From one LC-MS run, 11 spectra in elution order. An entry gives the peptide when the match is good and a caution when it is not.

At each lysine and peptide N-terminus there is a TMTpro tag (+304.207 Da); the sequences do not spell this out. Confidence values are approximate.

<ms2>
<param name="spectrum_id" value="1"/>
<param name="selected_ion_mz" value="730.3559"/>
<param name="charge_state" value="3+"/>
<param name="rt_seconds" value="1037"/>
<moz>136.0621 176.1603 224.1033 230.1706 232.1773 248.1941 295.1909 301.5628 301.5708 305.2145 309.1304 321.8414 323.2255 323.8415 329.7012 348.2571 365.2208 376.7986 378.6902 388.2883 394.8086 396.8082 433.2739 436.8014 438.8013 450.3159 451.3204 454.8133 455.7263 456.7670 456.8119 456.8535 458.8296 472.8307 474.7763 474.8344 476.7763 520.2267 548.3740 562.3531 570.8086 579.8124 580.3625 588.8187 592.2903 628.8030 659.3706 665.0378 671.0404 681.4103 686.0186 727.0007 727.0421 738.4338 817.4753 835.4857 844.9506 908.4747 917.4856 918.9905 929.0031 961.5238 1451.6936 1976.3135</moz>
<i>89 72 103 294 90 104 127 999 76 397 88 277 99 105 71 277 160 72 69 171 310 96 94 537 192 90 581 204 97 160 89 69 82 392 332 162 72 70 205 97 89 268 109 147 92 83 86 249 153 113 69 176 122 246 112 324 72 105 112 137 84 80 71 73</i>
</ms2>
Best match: QRS[Phospho]ATTTGS[Phospho]PGTEK
ID confidence: 0.55
Other candidates: QRS[Phospho]AT[Phospho]TTGSPGTEK 0.35
Measured neutral mass: 2188.046 Da
Explained peaks, assuming the first: b2^2 = 295.1909 | cleaved tag = 305.2145 | b3-H3PO4^2 = 329.7012 | b4-H3PO4^2 = 365.2208 | b3^2 = 378.6902 | b1 = 433.2739 | y1 = 451.3204 | b5-H2O^2 = 455.7263 | y2-H2O = 562.3531 | y2 = 580.3625 | b9-H3PO4^2 = 628.8030 | y3 = 681.4103 | y4 = 738.4338 | y5-H2O = 817.4753 | y5 = 835.4857 | y7-H3PO4 = 961.5238

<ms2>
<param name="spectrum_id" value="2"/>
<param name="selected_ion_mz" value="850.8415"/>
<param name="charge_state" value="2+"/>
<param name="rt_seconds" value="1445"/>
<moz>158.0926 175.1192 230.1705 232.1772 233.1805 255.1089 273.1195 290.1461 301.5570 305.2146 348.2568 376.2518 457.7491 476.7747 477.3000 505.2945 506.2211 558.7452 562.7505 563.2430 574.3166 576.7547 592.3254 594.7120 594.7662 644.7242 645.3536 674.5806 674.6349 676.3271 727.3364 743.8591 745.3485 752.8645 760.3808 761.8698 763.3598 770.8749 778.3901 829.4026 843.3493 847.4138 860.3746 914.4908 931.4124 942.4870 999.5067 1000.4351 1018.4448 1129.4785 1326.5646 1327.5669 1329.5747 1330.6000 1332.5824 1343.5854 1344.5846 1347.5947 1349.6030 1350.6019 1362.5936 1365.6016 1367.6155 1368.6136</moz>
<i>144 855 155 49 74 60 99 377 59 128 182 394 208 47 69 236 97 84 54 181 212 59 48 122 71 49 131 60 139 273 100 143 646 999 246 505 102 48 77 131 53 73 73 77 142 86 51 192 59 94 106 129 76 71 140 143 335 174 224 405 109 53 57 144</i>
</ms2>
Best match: AES[Phospho]ADS[Phospho]LGSEDR
ID confidence: 0.99
Measured neutral mass: 1699.668 Da
Explained peaks: y1-NH3 = 158.0926 | y1 = 175.1192 | y2-NH3 = 273.1195 | y2 = 290.1461 | cleaved tag = 305.2146 | a1 = 348.2568 | b1 = 376.2518 | a2 = 477.3000 | b2 = 505.2945 | y4 = 506.2211 | y5 = 563.2430 | b3-H3PO4 = 574.3166 | b4-H3PO4 = 645.3536 | y6 = 676.3271 | y7-H3PO4 = 745.3485 | b5-H3PO4 = 760.3808 | y8-H3PO4 = 860.3746 | y9-H3PO4 = 931.4124

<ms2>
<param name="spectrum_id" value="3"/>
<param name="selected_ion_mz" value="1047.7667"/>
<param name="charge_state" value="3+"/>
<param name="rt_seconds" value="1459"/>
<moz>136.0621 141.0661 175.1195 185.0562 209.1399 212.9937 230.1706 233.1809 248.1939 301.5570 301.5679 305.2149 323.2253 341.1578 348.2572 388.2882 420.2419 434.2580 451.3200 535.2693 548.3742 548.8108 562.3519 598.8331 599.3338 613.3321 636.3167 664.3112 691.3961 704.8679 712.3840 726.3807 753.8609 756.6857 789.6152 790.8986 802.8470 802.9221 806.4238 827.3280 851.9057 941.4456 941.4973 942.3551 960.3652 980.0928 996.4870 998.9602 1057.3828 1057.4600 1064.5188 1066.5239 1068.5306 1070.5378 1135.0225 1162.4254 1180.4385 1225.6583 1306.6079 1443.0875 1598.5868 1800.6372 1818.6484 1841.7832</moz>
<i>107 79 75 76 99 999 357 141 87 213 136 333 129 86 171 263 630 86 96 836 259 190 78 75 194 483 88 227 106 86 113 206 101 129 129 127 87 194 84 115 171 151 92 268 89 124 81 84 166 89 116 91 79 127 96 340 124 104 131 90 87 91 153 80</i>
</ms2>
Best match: DDEKEPEEGEDDRDS[Phospho]ANGEDDS
ID confidence: 0.85
Measured neutral mass: 3140.278 Da
Explained peaks: cleaved tag = 305.2149 | b1 = 420.2419 | b2 = 535.2693 | b4^2 = 548.8108 | b5^2 = 613.3321 | a3 = 636.3167 | b3 = 664.3112 | internal-EKE = 691.3961 | b7^2 = 726.3807 | b8^2 = 790.8986 | internal-DEKE = 806.4238 | b11^2 = 941.4456 | b12^2 = 998.9602 | y11-H3PO4 = 1162.4254 | b5 = 1225.6583 | y17-H3PO4 = 1818.6484

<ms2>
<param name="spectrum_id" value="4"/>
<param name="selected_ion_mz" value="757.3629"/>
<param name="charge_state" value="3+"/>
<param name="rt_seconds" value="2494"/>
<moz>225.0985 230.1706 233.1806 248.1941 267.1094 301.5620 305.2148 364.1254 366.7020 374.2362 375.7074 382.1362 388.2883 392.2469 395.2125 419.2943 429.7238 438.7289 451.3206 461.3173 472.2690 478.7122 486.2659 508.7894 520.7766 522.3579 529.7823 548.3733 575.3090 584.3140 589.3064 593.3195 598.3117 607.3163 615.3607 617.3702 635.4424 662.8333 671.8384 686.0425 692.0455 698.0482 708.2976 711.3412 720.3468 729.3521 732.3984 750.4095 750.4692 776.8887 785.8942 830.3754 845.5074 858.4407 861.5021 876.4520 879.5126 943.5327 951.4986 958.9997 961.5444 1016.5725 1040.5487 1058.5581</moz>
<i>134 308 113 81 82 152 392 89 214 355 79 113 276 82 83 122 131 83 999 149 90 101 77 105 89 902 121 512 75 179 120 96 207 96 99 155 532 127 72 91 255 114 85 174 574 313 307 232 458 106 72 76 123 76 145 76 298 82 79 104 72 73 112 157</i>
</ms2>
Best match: RSS[Phospho]DGSLS[Phospho]HEDLAK
ID confidence: 0.50
Other candidates: RS[Phospho]SDGSLS[Phospho]HEDLAK 0.35; RSSDGS[Phospho]LS[Phospho]HEDLAK 0.05
Measured neutral mass: 2269.067 Da
Explained peaks, assuming the first: cleaved tag = 305.2148 | internal-HED-H2O = 364.1254 | b4-H3PO4^2 = 366.7020 | internal-HED = 382.1362 | b5-H3PO4^2 = 395.2125 | b6-H3PO4^2 = 438.7289 | y1 = 451.3206 | b1 = 461.3173 | b6-H2O^2 = 478.7122 | y6^2 = 508.7894 | y2 = 522.3579 | b3-H3PO4 = 617.3702 | y3 = 635.4424 | b4-H3PO4 = 732.3984 | y4 = 750.4692 | b4 = 830.3754 | y5-H2O = 861.5021 | b6-H3PO4 = 876.4520 | y5 = 879.5126 | y6 = 1016.5725

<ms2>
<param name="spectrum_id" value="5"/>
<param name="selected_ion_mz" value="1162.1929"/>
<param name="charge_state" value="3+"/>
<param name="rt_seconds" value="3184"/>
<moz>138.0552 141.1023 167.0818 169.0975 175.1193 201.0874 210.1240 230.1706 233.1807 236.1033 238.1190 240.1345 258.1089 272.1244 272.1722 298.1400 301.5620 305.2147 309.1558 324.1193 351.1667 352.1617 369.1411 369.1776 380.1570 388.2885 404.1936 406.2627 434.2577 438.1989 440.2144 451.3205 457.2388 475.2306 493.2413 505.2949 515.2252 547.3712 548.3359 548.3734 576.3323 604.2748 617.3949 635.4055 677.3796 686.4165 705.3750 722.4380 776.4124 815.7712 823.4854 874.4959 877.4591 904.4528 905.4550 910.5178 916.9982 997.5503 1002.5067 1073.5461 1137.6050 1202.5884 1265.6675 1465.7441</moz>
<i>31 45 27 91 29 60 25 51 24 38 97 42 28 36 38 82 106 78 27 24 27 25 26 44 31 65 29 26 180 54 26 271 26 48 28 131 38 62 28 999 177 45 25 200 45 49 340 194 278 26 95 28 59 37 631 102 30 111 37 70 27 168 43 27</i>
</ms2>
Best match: EAAEAEPAEPSS[Phospho]PAAEAEGAS[Phospho]ASSTSSPK
ID confidence: 0.75
Other candidates: EAAEAEPAEPS[Phospho]SPAAEAEGAS[Phospho]ASSTSSPK 0.20
Measured neutral mass: 3483.557 Da
Explained peaks, assuming the first: internal-PA-CO = 141.1023 | internal-PA = 169.0975 | internal-AE = 201.0874 | internal-PAA = 240.1345 | internal-AEG = 258.1089 | internal-AAE = 272.1244 | internal-AEP = 298.1400 | cleaved tag = 305.2147 | internal-AEPA = 369.1776 | a1 = 406.2627 | b1 = 434.2577 | internal-PAAEA = 440.2144 | y1 = 451.3205 | b2 = 505.2949 | a3 = 548.3359 | y2 = 548.3734 | b3 = 576.3323 | y3-H2O = 617.3949 | y3 = 635.4055 | a4 = 677.3796 | b4 = 705.3750 | y4 = 722.4380 | b5 = 776.4124 | y5 = 823.4854 | a6 = 877.4591 | b6 = 905.4550 | y6 = 910.5178 | y7 = 997.5503 | b7 = 1002.5067 | b8 = 1073.5461 | y9-H3PO4 = 1137.6050 | b9 = 1202.5884 | y11-H3PO4 = 1265.6675 | y13-H3PO4 = 1465.7441

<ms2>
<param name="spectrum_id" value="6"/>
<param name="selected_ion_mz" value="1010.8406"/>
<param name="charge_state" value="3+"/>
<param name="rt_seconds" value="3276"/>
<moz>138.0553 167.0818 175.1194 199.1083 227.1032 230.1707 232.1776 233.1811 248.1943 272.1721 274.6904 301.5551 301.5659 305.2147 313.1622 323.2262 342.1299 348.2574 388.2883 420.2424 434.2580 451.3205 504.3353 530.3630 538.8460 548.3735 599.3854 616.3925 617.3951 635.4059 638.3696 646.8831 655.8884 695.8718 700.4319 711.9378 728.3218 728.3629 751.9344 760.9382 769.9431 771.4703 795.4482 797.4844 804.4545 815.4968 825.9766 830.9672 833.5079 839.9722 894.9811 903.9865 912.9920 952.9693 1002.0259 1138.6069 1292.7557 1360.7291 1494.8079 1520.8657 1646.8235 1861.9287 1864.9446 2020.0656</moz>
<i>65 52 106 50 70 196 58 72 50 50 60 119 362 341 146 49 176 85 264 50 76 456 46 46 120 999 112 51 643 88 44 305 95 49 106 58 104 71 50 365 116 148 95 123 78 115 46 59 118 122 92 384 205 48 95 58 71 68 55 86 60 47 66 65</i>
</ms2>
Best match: RKNS[Phospho]TDLDSAPEDPTS[Phospho]PK
ID confidence: 0.50
Other candidates: RKNS[Phospho]TDLDSAPEDPT[Phospho]SPK 0.45
Measured neutral mass: 3029.500 Da
Explained peaks, assuming the first: internal-PT = 199.1083 | internal-PE = 227.1032 | y2^2 = 274.6904 | cleaved tag = 305.2147 | internal-PED = 342.1299 | y1 = 451.3205 | b3^2 = 504.3353 | y2-H2O = 530.3630 | b4-H3PO4^2 = 538.8460 | y2 = 548.3735 | y3-H3PO4 = 617.3951 | b6-H3PO4^2 = 646.8831 | b6^2 = 695.8718 | b8-H3PO4^2 = 760.9382 | b9-H3PO4^2 = 804.4545 | y5-H3PO4 = 815.4968 | b10-H3PO4^2 = 839.9722 | b6-H3PO4 = 1292.7557 | b8-H3PO4 = 1520.8657 | b13-H3PO4 = 2020.0656

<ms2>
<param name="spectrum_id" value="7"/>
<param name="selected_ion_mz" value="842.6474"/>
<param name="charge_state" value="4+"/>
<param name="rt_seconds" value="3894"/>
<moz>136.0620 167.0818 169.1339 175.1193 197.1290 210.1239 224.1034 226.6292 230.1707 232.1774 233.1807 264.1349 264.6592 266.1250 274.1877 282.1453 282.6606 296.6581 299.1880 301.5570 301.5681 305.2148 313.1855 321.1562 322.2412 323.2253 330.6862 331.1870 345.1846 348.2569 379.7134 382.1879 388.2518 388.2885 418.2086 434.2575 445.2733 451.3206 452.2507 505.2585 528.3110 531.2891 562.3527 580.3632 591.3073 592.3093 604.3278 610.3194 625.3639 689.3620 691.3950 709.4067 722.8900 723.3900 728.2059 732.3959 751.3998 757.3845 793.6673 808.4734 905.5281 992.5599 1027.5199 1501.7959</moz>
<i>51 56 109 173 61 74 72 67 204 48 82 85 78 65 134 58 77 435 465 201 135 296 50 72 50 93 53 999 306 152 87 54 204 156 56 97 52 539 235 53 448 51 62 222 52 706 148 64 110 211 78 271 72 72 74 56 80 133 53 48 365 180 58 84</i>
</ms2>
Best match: M[Oxidation]AS[Phospho]PPPSGPPSAAHT[Phospho]PFHQSPVEEK
ID confidence: 0.65
Other candidates: M[Oxidation]AS[Phospho]PPPSGPPS[Phospho]AAHTPFHQSPVEEK 0.20
Measured neutral mass: 3366.560 Da
Explained peaks, assuming the first: internal-PPS-H2O = 264.1349 | internal-PPS = 282.1453 | cleaved tag = 305.2148 | internal-PFH = 382.1879 | y1 = 451.3206 | b1 = 452.2507 | y2-H2O = 562.3527 | y2 = 580.3632 | b3-H3PO4 = 592.3093 | b4-H3PO4 = 689.3620 | y3-H2O = 691.3950 | y3 = 709.4067 | y10^2 = 751.3998 | y4 = 808.4734 | y5 = 905.5281 | y6 = 992.5599 | b8-H3PO4 = 1027.5199 | y10 = 1501.7959

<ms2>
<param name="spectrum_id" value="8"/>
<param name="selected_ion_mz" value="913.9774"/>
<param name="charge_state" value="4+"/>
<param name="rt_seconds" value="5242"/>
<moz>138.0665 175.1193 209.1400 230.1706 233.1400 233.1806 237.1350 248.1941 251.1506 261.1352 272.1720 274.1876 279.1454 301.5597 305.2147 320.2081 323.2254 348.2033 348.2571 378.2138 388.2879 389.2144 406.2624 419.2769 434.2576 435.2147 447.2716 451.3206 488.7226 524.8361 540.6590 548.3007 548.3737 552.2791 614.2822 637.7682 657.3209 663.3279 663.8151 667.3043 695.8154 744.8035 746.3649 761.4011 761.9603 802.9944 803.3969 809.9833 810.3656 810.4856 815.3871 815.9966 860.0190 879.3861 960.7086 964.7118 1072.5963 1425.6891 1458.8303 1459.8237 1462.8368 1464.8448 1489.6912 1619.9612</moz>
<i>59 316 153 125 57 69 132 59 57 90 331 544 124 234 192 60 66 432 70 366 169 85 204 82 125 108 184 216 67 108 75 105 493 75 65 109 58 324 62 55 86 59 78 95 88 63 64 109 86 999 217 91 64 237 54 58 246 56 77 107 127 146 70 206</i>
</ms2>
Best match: ENDM[Oxidation]S[Phospho]PSNNVVPIHVPPTTENKPK
ID confidence: 0.90
Measured neutral mass: 3651.880 Da
Explained peaks: cleaved tag = 305.2147 | internal-PIH = 348.2033 | a1 = 406.2624 | b1 = 434.2576 | internal-VPIH = 447.2716 | y1 = 451.3206 | y9^3 = 540.6590 | b2 = 548.3007 | y2 = 548.3737 | b3 = 663.3279 | b4-CH4SO = 746.3649 | y8^2 = 761.9603 | b4 = 810.3656 | y9^2 = 810.4856 | y10^2 = 860.0190 | b5-H3PO4 = 879.3861 | b11-H3PO4 = 1489.6912 | y9 = 1619.9612

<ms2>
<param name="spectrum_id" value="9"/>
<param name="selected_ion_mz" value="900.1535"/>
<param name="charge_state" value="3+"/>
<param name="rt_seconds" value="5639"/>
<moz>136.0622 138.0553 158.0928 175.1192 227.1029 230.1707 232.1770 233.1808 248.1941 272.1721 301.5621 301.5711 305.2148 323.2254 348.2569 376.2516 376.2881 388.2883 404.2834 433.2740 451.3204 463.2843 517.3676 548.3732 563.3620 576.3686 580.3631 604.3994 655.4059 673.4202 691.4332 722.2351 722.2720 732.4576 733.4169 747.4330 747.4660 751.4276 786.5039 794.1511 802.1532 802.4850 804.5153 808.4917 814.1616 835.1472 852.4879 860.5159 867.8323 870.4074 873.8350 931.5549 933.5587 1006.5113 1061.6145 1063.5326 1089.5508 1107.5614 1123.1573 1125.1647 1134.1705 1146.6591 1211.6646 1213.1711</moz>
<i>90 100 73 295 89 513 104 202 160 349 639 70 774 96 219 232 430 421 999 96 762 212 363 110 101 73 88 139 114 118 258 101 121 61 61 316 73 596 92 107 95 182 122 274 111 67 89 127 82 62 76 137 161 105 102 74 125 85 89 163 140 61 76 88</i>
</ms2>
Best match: VISSIEQKTS[Phospho]ADGNEK
ID confidence: 0.90
Other candidates: VISSIEQKT[Phospho]SADGNEK 0.10
Measured neutral mass: 2697.439 Da
Explained peaks, assuming the first: cleaved tag = 305.2148 | a1 = 376.2881 | b1 = 404.2834 | y1 = 451.3204 | b2 = 517.3676 | y2 = 580.3631 | b3 = 604.3994 | b4-H2O = 673.4202 | b4 = 691.4332 | y4-H2O = 733.4169 | b8^2 = 747.4660 | y4 = 751.4276 | b5-H2O = 786.5039 | b5 = 804.5153 | b6 = 933.5587 | y7-H3PO4 = 1006.5113 | b7 = 1061.6145 | y8-H3PO4 = 1107.5614

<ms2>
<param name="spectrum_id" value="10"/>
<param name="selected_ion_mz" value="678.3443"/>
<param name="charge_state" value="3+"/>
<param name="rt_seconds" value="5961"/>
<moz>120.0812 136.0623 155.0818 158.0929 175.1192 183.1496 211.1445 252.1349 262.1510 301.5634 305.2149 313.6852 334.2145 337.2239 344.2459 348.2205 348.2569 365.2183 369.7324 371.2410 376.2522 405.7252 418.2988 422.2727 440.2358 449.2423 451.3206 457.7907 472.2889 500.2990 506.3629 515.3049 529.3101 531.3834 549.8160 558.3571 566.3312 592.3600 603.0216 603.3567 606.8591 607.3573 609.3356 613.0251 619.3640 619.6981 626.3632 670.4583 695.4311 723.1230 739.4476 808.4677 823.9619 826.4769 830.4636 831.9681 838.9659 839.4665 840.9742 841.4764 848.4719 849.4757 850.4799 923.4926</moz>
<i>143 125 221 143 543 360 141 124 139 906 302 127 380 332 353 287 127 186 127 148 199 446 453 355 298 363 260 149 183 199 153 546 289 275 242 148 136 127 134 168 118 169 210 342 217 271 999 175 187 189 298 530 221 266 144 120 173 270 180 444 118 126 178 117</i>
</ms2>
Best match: LLRSS[Phospho]ADS[Phospho]LPGPISR
ID confidence: 0.75
Other candidates: LLRS[Phospho]SADS[Phospho]LPGPISR 0.25
Measured neutral mass: 2032.011 Da
Explained peaks, assuming the first: y1-NH3 = 158.0929 | y1 = 175.1192 | internal-PGP = 252.1349 | y2 = 262.1510 | cleaved tag = 305.2149 | y6^2 = 313.6852 | b3^2 = 344.2459 | internal-LPGP = 365.2183 | b1 = 418.2988 | b5-H3PO4^2 = 422.2727 | b6-H3PO4^2 = 457.7907 | y4 = 472.2889 | b7-H3PO4^2 = 515.3049 | y5 = 529.3101 | b2 = 531.3834 | y6-NH3 = 609.3356 | y6 = 626.3632 | b3-NH3 = 670.4583 | y7 = 739.4476 | y8-H3PO4 = 808.4677

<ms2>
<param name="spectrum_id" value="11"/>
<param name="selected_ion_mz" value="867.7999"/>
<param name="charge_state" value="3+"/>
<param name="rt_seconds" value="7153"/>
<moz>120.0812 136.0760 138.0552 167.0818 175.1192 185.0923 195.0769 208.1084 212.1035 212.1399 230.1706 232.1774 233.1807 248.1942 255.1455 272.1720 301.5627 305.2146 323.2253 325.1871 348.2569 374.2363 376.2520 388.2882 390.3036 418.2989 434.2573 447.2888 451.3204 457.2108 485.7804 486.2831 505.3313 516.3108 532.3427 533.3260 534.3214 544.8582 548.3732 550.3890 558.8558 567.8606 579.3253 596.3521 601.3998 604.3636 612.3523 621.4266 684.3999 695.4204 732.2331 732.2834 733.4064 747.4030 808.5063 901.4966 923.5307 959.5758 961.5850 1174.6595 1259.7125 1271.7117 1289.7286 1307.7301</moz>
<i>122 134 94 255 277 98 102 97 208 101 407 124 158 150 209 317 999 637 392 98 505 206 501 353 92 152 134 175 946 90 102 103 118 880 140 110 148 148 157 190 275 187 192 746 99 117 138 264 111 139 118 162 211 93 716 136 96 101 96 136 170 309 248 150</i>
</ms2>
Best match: AAS[Phospho]PAKPSS[Phospho]LDLVPNLPR
ID confidence: 0.55
Other candidates: AAS[Phospho]PAKPS[Phospho]SLDLVPNLPR 0.30; AASPAKPS[Phospho]S[Phospho]LDLVPNLPR 0.10
Measured neutral mass: 2600.378 Da
Explained peaks, assuming the first: y1 = 175.1192 | y2-NH3 = 255.1455 | y2 = 272.1720 | cleaved tag = 305.2146 | internal-PNL = 325.1871 | a1 = 348.2569 | b1 = 376.2520 | b2 = 447.2888 | b3-H3PO4 = 516.3108 | b6-H3PO4^2 = 558.8558 | y5-NH3 = 579.3253 | y5 = 596.3521 | internal-PAK = 601.3998 | b5-H3PO4 = 684.3999 | y6 = 695.4204 | y7 = 808.5063 | y13-H2O^2 = 901.4966 | y8 = 923.5307 | y12-H3PO4 = 1289.7286

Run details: Biological source: Mus musculus. The sample: material: brain. The digesting enzyme was trypsin. Spectra from Q Exactive HF, fragmentation method HCD.